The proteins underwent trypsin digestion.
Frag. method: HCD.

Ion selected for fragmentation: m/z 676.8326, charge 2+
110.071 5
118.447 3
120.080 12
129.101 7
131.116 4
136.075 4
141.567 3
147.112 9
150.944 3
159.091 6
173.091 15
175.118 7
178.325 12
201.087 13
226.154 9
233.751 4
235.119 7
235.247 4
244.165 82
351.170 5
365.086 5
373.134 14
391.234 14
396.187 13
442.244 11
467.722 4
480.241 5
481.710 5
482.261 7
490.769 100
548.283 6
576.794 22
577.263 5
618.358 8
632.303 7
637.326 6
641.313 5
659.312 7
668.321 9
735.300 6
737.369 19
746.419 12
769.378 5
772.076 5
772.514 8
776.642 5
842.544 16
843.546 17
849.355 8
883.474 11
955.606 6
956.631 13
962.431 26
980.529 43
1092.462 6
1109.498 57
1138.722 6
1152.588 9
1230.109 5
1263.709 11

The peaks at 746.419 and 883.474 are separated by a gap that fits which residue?
The match is histidine (H): gap 137.055, residue mass 137.059.

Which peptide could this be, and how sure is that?
AEGDPHQNLFPK
Confidence: almost certain, 99%

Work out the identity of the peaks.
147.112 (y1) | 244.165 (y2) | 391.234 (y3) | 618.358 (y5) | 746.419 (y6) | 883.474 (y7) | 442.244 (y7^2) | 980.529 (y8) | 490.769 (y8^2) | 548.283 (y9^2) | 1152.588 (y10) | 576.794 (y10^2) | 641.313 (y11^2) | 201.087 (b2) | 373.134 (b4) | 735.300 (b7) | 849.355 (b8) | 962.431 (b9) | 1109.498 (b10) | 129.101 (y1-H2O) | 226.154 (y2-H2O) | 632.303 (y11-H2O^2) | 1092.462 (b10-NH3) | 173.091 (a2) | 668.321 (prec-NH3^2) | 235.119 (int PH) | 737.369 (int PHQNLF) | 110.071 (imm H) | 120.080 (imm F)

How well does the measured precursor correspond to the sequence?
The calculated m/z equals 676.8333; accordingly, the error equals -1.0 ppm.

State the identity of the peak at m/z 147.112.
m/z 147.112 is y1: the last residue (K), charge 1+.

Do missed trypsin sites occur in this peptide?
No missed cleavages.